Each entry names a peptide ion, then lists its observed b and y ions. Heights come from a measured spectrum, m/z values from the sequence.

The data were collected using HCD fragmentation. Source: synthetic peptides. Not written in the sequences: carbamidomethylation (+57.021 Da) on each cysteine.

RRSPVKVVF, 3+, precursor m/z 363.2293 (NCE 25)
157.108 = 2 "b2^2+"
166.086 = 58 "y1"
200.624 = 4 "b3^2+"
265.155 = 8 "y2"
298.685 = 2 "b5^2+"
362.732 = 51 "b6^2+"
412.267 = 67 "b7^2+"
461.801 = 100 "b8^2+"

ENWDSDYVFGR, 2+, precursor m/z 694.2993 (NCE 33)
175.119 = 17 "y1"
232.140 = 34 "y2"
244.093 = 31 "b2"
379.209 = 61 "y3"
478.277 = 42 "y4"
641.341 = 71 "y5"
756.367 = 38 "y6"
843.400 = 100 "y7"
958.427 = 96 "y8"
1144.506 = 42 "y9"

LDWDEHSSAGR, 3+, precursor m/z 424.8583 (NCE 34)
175.119 = 19 "y1"
229.118 = 13 "b2"
232.140 = 6 "y2"
303.178 = 12 "y3"
307.654 = 37 "y6^2+"
372.175 = 11 "y7^2+"
390.210 = 31 "y4"
429.689 = 27 "y8^2+"
477.242 = 100 "y5"
522.728 = 22 "y9^2+"
580.242 = 23 "y10^2+"
614.300 = 48 "y6"
743.343 = 25 "y7"
858.370 = 37 "y8"

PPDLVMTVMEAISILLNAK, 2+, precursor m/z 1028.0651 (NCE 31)
147.113 = 15 "y1"
218.150 = 13 "y2"
310.140 = 44 "b3"
332.193 = 61 "y3"
423.224 = 68 "b4"
445.277 = 62 "y4"
522.292 = 100 "b5"
558.361 = 52 "y5"
653.333 = 43 "b6"
671.445 = 10 "y6"
754.380 = 15 "b7"
758.477 = 13 "y7"
853.449 = 45 "b8"
871.561 = 10 "y8"
942.598 = 9 "y9"
984.489 = 30 "b9"
1071.641 = 26 "y10"
1113.532 = 17 "b10"
1184.569 = 40 "b11"
1202.681 = 44 "y11"
1297.653 = 12 "b12"
1301.750 = 14 "y12"
1384.685 = 8 "b13"
1402.797 = 29 "y13"
1533.838 = 27 "y14"

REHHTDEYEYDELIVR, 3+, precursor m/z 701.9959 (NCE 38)
175.119 = 64 "y1"
274.187 = 16 "y2"
280.638 = 29 "b4^2+"
286.151 = 18 "b2"
331.162 = 10 "b5^2+"
387.271 = 16 "y3"
388.675 = 99 "b6^2+"
423.210 = 100 "b3"
453.197 = 55 "b7^2+"
500.355 = 41 "y4"
534.728 = 7 "b8^2+"
560.269 = 37 "b4"
629.398 = 73 "y5"
744.425 = 52 "y6"
776.343 = 25 "b6"
905.386 = 16 "b7"
907.488 = 68 "y7"
1036.531 = 32 "y8"
1199.594 = 16 "y9"
1443.664 = 7 "y11"

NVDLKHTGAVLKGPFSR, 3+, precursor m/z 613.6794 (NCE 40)
175.119 = 19 "y1"
214.119 = 29 "b2"
253.640 = 5 "y4^2+"
262.151 = 4 "y2"
282.150 = 1 "y5^2+"
329.146 = 19 "b3"
346.198 = 10 "y6^2+"
402.740 = 3 "y7^2+"
409.219 = 4 "y3"
433.230 = 3 "b8^2+"
442.230 = 1 "b4"
452.274 = 2 "y8^2+"
468.749 = 5 "b9^2+"
506.272 = 23 "y4"
516.303 = 2 "y10^2+"
518.283 = 2 "b10^2+"
563.294 = 100 "y5"
566.827 = 7 "y11^2+"
635.357 = 20 "y12^2+"
667.383 = 1 "b13^2+"
691.389 = 45 "y6"
699.404 = 7 "y13^2+"
755.946 = 3 "y14^2+"
804.473 = 27 "y7"
808.431 = 1 "b7"
813.460 = 8 "y15^2+"
903.541 = 6 "y8"
936.490 = 5 "b9"
974.578 = 4 "y9"
1031.600 = 16 "y10"
1035.558 = 3 "b10"
1132.647 = 17 "y11"
1148.642 = 2 "b11"
1269.706 = 6 "y12"

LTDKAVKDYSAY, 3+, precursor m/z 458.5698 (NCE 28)
182.081 = 100 "y1"
215.139 = 12 "b2"
253.118 = 11 "y2"
330.166 = 2 "b3"
436.248 = 5 "b8^2+"
458.261 = 5 "b4"
517.779 = 4 "b9^2+"
522.772 = 4 "y9^2+"
529.298 = 9 "b5"
561.295 = 5 "b10^2+"
580.285 = 4 "y10^2+"
596.814 = 13 "b11^2+"
628.366 = 20 "b6"
630.809 = 14 "y11^2+"
746.336 = 3 "y6"
756.461 = 2 "b7"
871.488 = 4 "b8"
916.441 = 3 "y8"

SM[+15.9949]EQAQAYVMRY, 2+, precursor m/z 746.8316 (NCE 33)
235.075 = 73 "b2"
338.182 = 18 "y2"
364.117 = 33 "b3"
469.223 = 38 "y3"
492.176 = 15 "b4"
563.213 = 16 "b5"
568.291 = 45 "y4"
691.272 = 4 "b6"
731.354 = 59 "y5"
762.309 = 4 "b7"
802.392 = 84 "y6"
930.450 = 85 "y7"
1001.487 = 100 "y8"
1129.546 = 43 "y9"
1258.589 = 47 "y10"

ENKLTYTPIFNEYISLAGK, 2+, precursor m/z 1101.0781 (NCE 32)
147.113 = 17 "y1"
204.134 = 55 "y2"
244.093 = 17 "b2"
275.171 = 65 "y3"
372.188 = 33 "b3"
388.255 = 21 "y4"
475.287 = 100 "y5"
485.272 = 99 "b4"
586.320 = 35 "b5"
588.372 = 47 "y6"
749.383 = 17 "b6"
751.435 = 47 "y7"
850.430 = 37 "b7"
880.477 = 24 "y8"
1141.589 = 18 "y10"
1351.726 = 85 "y12"
1452.773 = 22 "y13"
1615.837 = 15 "y14"
1716.884 = 22 "y15"

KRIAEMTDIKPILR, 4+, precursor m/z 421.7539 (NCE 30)
175.119 = 7 "y1"
249.674 = 28 "y4^2+"
288.203 = 7 "y2"
299.687 = 2 "b5^2+"
313.721 = 5 "y5^2+"
365.207 = 3 "b6^2+"
370.263 = 10 "y6^2+"
401.287 = 8 "y3"
415.731 = 2 "b7^2+"
427.777 = 4 "y7^2+"
469.325 = 2 "b4"
473.245 = 39 "b8^2+"
478.300 = 12 "y8^2+"
498.340 = 100 "y4"
519.304 = 2 "y13^3+"
529.787 = 2 "b9^2+"
543.821 = 5 "y9^2+"
598.367 = 4 "b5"
608.342 = 1 "y10^2+"
626.435 = 4 "y5"
729.408 = 2 "b6"
945.482 = 9 "b8"
1058.566 = 1 "b9"